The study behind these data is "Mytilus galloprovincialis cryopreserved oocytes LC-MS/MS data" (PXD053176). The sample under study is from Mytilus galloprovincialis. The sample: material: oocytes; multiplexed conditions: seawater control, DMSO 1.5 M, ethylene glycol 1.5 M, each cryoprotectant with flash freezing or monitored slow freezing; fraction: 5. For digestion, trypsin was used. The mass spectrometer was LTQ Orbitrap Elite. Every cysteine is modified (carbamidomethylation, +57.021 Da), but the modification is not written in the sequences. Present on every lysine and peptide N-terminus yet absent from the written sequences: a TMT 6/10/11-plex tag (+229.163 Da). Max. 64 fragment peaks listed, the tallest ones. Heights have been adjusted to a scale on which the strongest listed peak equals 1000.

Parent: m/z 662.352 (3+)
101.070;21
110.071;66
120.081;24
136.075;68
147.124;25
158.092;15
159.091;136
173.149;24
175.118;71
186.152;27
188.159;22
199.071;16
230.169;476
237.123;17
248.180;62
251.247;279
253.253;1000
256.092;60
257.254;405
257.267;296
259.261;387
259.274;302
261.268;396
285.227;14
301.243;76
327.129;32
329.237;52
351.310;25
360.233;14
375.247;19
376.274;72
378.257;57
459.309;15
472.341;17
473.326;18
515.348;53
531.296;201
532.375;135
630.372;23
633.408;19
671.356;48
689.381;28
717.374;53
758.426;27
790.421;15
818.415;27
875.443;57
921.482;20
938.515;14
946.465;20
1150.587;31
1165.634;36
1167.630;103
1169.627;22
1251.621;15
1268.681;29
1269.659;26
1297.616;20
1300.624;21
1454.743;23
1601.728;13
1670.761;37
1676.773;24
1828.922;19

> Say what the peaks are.
mz,ion
175.118,y1
532.375,y2
938.515,y5
1167.630,y8
1268.681,y9
1454.743,y10
329.237,b1
531.296,b3
717.374,b4
818.415,b5
875.443,b6
158.092,y1-NH3
515.348,y2-NH3
630.372,y3-NH3
758.426,y4-NH3
301.243,a1
689.381,a4
101.070,imm. Q
136.075,imm. Y
159.091,imm. W
230.169,tag ion

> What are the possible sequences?
VSDWTGATYQDKR
Confidence: 0.99

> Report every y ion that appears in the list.
y1, y2, y5, y8, y9 and y10.

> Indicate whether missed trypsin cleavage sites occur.
1 in total, after K12.

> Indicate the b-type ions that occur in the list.
b1, b3, b4, b5 and b6.